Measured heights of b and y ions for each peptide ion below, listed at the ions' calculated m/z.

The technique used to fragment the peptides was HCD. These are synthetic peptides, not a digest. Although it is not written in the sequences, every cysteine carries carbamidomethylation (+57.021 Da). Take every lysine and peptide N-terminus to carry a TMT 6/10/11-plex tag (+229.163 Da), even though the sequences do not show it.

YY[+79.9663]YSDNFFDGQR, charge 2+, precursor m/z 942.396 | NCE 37
- 175.119: 27 <y1>
- 303.178: 3 <y2>
- 360.199: 100 <y3>
- 393.234: 21 <b1>
- 475.226: 8 <y4>
- 622.294: 3 <y5>
- 636.263: 12 <b2>
- 769.363: 3 <y6>
- 799.327: 6 <b3>
- 883.406: 19 <y7>
- 886.359: 2 <b4>
- 998.433: 2 <y8>
- 1001.385: 15 <b5>
- 1085.465: 4 <y9>
- 1115.428: 10 <b6>
- 1248.528: 4 <y10>
- 1262.497: 4 <b7>
- 1491.558: 1 <y11>
- 1524.592: 4 <b9>
- 1709.672: 3 <b11>

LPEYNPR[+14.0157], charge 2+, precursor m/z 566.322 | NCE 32
- 189.135: 8 <y1>
- 286.187: 9 <y2>
- 343.254: 100 <b1>
- 395.198: 6 <y6²⁺>
- 400.230: 1 <y3>
- 440.307: 1 <b2>
- 563.294: 22 <y4>
- 569.350: 21 <b3>
- 692.336: 2 <y5>
- 732.413: 9 <b4>
- 789.389: 99 <y6>
- 846.456: 22 <b5>
- 943.509: 2 <b6>

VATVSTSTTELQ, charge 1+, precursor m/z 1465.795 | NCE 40
- 147.076: 5 <y1>
- 260.160: 3 <y2>
- 329.239: 90 <b1>
- 400.276: 99 <b2>
- 501.323: 100 <b3>
- 600.392: 29 <b4>
- 687.424: 22 <b5>
- 788.472: 7 <b6>
- 875.504: 5 <b7>
- 976.551: 2 <b8>

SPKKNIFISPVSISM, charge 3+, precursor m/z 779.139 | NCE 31
- 150.058: 34 <y1>
- 237.090: 100 <y2>
- 317.202: 8 <b1>
- 350.174: 6 <y3>
- 437.206: 4 <y4>
- 621.911: 6 <b5²⁺>
- 633.328: 4 <y6>
- 678.453: 14 <b6²⁺>
- 751.987: 36 <b7²⁺>
- 808.529: 62 <b8²⁺>
- 852.045: 90 <b9²⁺>
- 900.571: 2 <b10²⁺>
- 950.105: 54 <b11²⁺>
- 993.621: 96 <b12²⁺>
- 1050.163: 12 <b13²⁺>
- 1093.679: 4 <b14²⁺>

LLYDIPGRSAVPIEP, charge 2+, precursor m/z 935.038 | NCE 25
- 116.071: 2 <y1>
- 343.254: 8 <b1>
- 455.250: 33 <y4>
- 456.338: 10 <b2>
- 579.348: 4 <b8²⁺>
- 619.402: 5 <b3>
- 707.916: 13 <b11²⁺>
- 734.429: 32 <b4>
- 812.985: 11 <b13²⁺>
- 847.513: 14 <b5>
- 877.506: 100 <b14²⁺>
- 1022.563: 12 <y10>
- 1135.647: 23 <y11>
- 1250.674: 6 <y12>
- 1413.737: 10 <y13>
- 1414.826: 23 <b11>
- 1526.821: 5 <y14>

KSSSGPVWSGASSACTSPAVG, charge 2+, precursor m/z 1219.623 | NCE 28
- 175.108: 2 <y2>
- 343.198: 42 <y4>
- 430.230: 8 <y5>
- 531.277: 3 <y6>
- 587.428: 9 <b1>
- 691.308: 5 <y7>
- 751.922: 5 <b11²⁺>
- 761.492: 3 <b3>
- 762.345: 2 <y8>
- 795.438: 8 <b12²⁺>
- 838.954: 4 <b13²⁺>
- 848.524: 5 <b4>
- 874.473: 11 <b14²⁺>
- 905.546: 6 <b5>
- 954.488: 20 <b15²⁺>
- 1005.012: 36 <b16²⁺>
- 1048.528: 100 <b17²⁺>
- 1064.468: 4 <y12>
- 1101.667: 18 <b7>
- 1132.573: 60 <b19²⁺>
- 1151.500: 5 <y13>
- 1182.107: 91 <b20²⁺>
- 1287.746: 12 <b8>
- 1337.579: 4 <y14>
- 1374.778: 8 <b9>
- 1431.800: 3 <b10>
- 1502.837: 7 <b11>

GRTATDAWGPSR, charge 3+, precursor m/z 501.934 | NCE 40
- 175.119: 35 <y1>
- 180.106: 1 <y3²⁺>
- 222.150: 7 <b2²⁺>
- 262.151: 3 <y2>
- 272.674: 2 <b3²⁺>
- 287.192: 2 <b1>
- 308.192: 1 <b4²⁺>
- 358.716: 2 <b5²⁺>
- 359.204: 10 <y3>
- 416.225: 100 <y4>
- 443.293: 2 <b2>
- 451.748: 12 <b7²⁺>
- 544.788: 6 <b8²⁺>
- 573.299: 22 <b9²⁺>
- 602.305: 19 <y5>
- 665.341: 4 <b11²⁺>
- 673.342: 40 <y6>
- 716.425: 1 <b5>
- 788.369: 9 <y7>
- 831.452: 13 <b6>
- 889.416: 6 <y8>
- 902.489: 7 <b7>
- 960.453: 5 <y9>
- 1061.501: 4 <y10>
- 1088.569: 1 <b8>
- 1145.590: 3 <b9>

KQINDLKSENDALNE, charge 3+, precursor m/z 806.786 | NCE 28
- 148.060: 10 <y1>
- 262.103: 64 <y2>
- 294.218: 7 <b1²⁺>
- 358.247: 14 <b2²⁺>
- 375.187: 12 <y3>
- 414.789: 21 <b3²⁺>
- 446.225: 2 <y4>
- 471.810: 14 <b4²⁺>
- 529.324: 100 <b5²⁺>
- 585.866: 12 <b6²⁺>
- 587.428: 5 <b1>
- 764.495: 29 <b7²⁺>
- 872.532: 12 <b9²⁺>
- 929.554: 7 <b10²⁺>
- 987.067: 29 <b11²⁺>
- 1022.586: 38 <b12²⁺>
- 1057.641: 5 <b5>
- 1079.128: 40 <b13²⁺>
- 1136.149: 5 <b14²⁺>
- 1361.711: 5 <y10>

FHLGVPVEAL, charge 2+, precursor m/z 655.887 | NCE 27
- 132.102: 7 <y1>
- 203.139: 8 <y2>
- 332.182: 8 <y3>
- 377.239: 2 <b1>
- 392.239: 41 <b5²⁺>
- 440.766: 14 <b6²⁺>
- 490.300: 39 <b7²⁺>
- 514.298: 7 <b2>
- 528.303: 65 <y5>
- 554.821: 97 <b8²⁺>
- 590.340: 80 <b9²⁺>
- 627.382: 10 <b3>
- 684.403: 12 <b4>
- 783.471: 100 <b5>
- 979.593: 7 <b7>
- 1108.635: 4 <b8>

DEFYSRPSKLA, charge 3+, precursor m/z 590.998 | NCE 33
- 203.139: 5 <y2>
- 345.197: 52 <b1>
- 372.744: 31 <y5²⁺>
- 450.795: 5 <y6²⁺>
- 474.240: 49 <b2>
- 494.311: 6 <y7²⁺>
- 514.256: 69 <b6²⁺>
- 560.397: 14 <y3>
- 575.843: 11 <y8²⁺>
- 621.308: 67 <b3>
- 647.429: 17 <y4>
- 649.377: 31 <y9²⁺>
- 713.898: 37 <y10²⁺>
- 744.482: 100 <y5>
- 784.371: 35 <b4>
- 871.404: 12 <b5>

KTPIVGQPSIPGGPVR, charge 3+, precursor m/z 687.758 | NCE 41
- 175.119: 43 <y1>
- 274.187: 1 <y2>
- 291.672: 12 <y6²⁺>
- 294.218: 23 <b1²⁺>
- 344.742: 74 <b2²⁺>
- 393.268: 9 <b3²⁺>
- 428.262: 8 <y4>
- 449.810: 100 <b4²⁺>
- 485.283: 13 <y5>
- 499.344: 35 <b5²⁺>
- 527.855: 30 <b6²⁺>
- 582.336: 83 <y6>
- 587.428: 23 <b1>
- 591.884: 29 <b7²⁺>
- 683.927: 4 <b9²⁺>
- 688.476: 13 <b2>
- 695.420: 8 <y7>
- 782.452: 11 <y8>
- 785.529: 1 <b3>
- 879.505: 46 <y9>
- 898.613: 9 <b4>
- 997.681: 5 <b5>
- 1007.563: 2 <y10>
- 1054.703: 5 <b6>
- 1064.585: 15 <y11>
- 1163.653: 7 <y12>
- 1182.761: 3 <b7>
- 1373.790: 2 <y14>

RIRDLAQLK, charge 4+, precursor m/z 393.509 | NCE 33
- 193.639: 2 <b1²⁺>
- 219.157: 1 <b3³⁺>
- 245.184: 2 <y2²⁺>
- 257.499: 52 <b4³⁺>
- 295.194: 8 <b5³⁺>
- 318.873: 10 <b6³⁺>
- 328.232: 3 <b3²⁺>
- 361.559: 36 <b7³⁺>
- 376.276: 100 <y1>
- 385.745: 16 <b4²⁺>
- 399.254: 1 <b8³⁺>
- 442.287: 10 <b5²⁺>
- 477.806: 32 <b6²⁺>
- 489.360: 39 <y2>
- 541.835: 36 <b7²⁺>
- 598.377: 2 <b8²⁺>
- 617.418: 4 <y3>
- 801.540: 3 <y5>

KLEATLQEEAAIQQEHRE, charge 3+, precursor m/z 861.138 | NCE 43
- 148.060: 5 <y1>
- 294.218: 19 <b1²⁺>
- 304.162: 16 <y2>
- 350.760: 17 <b2²⁺>
- 415.281: 100 <b3²⁺>
- 441.220: 49 <y3>
- 450.800: 58 <b4²⁺>
- 501.323: 95 <b5²⁺>
- 557.865: 34 <b6²⁺>
- 570.263: 10 <y4>
- 587.428: 38 <b1>
- 621.895: 52 <b7²⁺>
- 686.416: 27 <b8²⁺>
- 698.322: 15 <y5>
- 700.512: 10 <b2>
- 750.937: 28 <b9²⁺>
- 786.456: 9 <b10²⁺>
- 826.380: 17 <y6>
- 829.555: 24 <b3>
- 900.592: 16 <b4>
- 939.464: 15 <y7>
- 1001.640: 17 <b5>
- 1010.501: 17 <y8>
- 1081.538: 23 <y9>
- 1114.724: 8 <b6>
- 1210.581: 15 <y10>
- 1242.782: 3 <b7>
- 1339.624: 11 <y11>